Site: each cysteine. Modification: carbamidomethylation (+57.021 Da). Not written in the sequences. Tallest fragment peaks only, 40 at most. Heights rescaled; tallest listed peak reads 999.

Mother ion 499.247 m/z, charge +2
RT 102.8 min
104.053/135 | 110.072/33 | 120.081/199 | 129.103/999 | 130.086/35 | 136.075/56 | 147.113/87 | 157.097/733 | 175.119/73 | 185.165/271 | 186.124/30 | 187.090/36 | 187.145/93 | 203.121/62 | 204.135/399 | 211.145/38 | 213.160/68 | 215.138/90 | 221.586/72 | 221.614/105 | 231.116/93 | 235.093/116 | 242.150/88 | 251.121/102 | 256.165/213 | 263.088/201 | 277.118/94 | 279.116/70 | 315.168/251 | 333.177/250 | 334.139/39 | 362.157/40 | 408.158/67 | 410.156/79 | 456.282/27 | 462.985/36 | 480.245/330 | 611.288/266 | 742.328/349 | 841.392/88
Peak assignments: [(129.10, "a1"), (157.10, "b1"), (204.14, "y2"), (742.33, "y6"), (480.25, "y4"), (611.29, "y5"), (315.17, "y3-H2O"), (333.18, "y3"), (256.17, "b2"), (263.09, "int MM"), (120.08, "imm(F)"), (104.05, "imm(M)"), (235.09, "int MM-CO"), (251.12, "int MF-CO"), (277.12, "int FE"), (231.12, "int VM"), (841.39, "y7"), (147.11, "y1"), (410.16, "int MMF"), (279.12, "int MF"), (408.16, "int MFE"), (203.12, "int VM-CO"), (362.16, "int VMM"), (334.14, "int FEG"), (130.09, "y1-NH3"), (186.12, "y2-H2O")]
Match: (carb)-LVMMFEGK (confidence 0.99)
Modifications: carbamylation on the N-terminus
Theoretical neutral mass: 996.4773 Da
Explained intensity: 83%
Protein's organism: Homo sapiens
Observed mass: 996.479 Da
Stretches of unproven order: none

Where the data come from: Sample organism: Homo sapiens. Sample conditions: material: kidney tissue; method: LC-MS/MS, Q Exactive HF. Proteins were digested with trypsin. The spectra were recorded with HCD fragmentation.